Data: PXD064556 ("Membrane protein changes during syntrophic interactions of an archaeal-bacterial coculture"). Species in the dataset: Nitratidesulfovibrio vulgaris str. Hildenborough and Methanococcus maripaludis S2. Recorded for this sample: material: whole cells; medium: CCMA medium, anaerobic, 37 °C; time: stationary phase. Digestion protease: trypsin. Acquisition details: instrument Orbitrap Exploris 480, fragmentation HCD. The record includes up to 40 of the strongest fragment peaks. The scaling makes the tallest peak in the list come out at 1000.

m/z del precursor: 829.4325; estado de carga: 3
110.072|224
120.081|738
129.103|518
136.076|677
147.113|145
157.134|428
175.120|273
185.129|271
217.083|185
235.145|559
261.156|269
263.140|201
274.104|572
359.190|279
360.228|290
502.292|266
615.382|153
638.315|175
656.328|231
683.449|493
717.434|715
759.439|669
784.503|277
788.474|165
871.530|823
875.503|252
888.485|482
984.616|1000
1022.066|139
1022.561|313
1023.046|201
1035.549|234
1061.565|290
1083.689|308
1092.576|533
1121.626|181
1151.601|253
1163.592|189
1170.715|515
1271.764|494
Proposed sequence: AIEEPLRQIASN[+0.9840]AGFEGSIVVER
P(correct): 70%
Close rivals: AIEEPLRQIASNAGFEGSIVVER isolated at M+1, probability 5%; AIEEPLRQ[+0.9840]IASNAGFEGSIVVER, probability 5%
Source protein: Chaperonin GroEL (groEL, Q72AL6)
Residues: 446-468
Protein's organism: Nitratidesulfovibrio vulgaris
Peak assignments (best match):
  175.120 y1
  502.292 y4
  615.382 y5
  759.439 y7
  888.485 y8
  1035.549 y9
  1092.576 y10
  1163.592 y11
  1022.561 y19^2+
  1151.601 y21^2+
  185.129 b2
  1121.626 b10
  157.134 a2
  274.104 int(ASN[+0.9840])
  120.081 imm. F